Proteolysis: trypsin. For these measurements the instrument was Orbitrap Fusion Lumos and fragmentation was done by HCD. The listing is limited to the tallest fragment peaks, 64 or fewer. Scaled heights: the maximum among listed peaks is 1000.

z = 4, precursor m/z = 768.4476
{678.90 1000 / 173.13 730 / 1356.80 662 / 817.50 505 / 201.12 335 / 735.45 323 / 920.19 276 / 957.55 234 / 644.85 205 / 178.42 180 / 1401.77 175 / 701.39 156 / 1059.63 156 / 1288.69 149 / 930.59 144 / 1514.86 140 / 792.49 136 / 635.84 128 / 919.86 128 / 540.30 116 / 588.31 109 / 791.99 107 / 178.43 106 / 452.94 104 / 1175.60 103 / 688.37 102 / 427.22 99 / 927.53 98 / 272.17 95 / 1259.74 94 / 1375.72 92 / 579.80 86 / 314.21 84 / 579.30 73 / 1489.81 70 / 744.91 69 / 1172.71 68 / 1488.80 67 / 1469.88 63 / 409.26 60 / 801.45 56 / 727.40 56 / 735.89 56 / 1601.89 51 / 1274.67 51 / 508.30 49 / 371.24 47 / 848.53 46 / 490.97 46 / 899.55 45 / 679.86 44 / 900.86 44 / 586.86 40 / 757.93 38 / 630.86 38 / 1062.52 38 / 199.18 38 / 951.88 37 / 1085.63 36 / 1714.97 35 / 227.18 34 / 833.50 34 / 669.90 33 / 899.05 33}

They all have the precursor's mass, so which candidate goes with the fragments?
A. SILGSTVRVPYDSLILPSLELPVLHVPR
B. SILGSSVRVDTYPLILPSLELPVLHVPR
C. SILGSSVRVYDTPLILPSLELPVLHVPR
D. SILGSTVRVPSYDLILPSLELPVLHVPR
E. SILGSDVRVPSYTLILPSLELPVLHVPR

Choice E (SILGSDVRVPSYTLILPSLELPVLHVPR).

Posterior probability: 99%
Ion assignments: 272.17 y2 | 371.24 y3 | 508.30 y4 | 817.50 y7 | 409.26 y7(2+) | 930.59 y8 | 1059.63 y9 | 1172.71 y10 | 586.86 y10(2+) | 1259.74 y11 | 1356.80 y12 | 678.90 y12(2+) | 452.94 y12(3+) | 1469.88 y13 | 735.45 y13(2+) | 791.99 y14(2+) | 848.53 y15(2+) | 899.05 y16(2+) | 833.50 y22(3+) | 919.86 y25(3+) | 957.55 y26(3+) | 201.12 b2 | 314.21 b3 | 927.53 b9 | 1274.67 b12 | 1375.72 b13 | 688.37 b13(2+) | 1488.80 b14 | 744.91 b14(2+) | 1601.89 b15 | 801.45 b15(2+) | 1714.97 b16 | 900.86 b25(3+) | 669.90 y12-H2O(2+) | 679.86 b13-NH3(2+) | 173.13 a2 | 199.18 int. IL-CO | 227.18 int. IL | 427.22 int. PSLE | 540.30 int. PSLEL | 792.49 y14(2+) M+1 | 899.55 y16(2+) M+1 | 920.19 y25(3+) M+1 | 1489.81 b14 M+1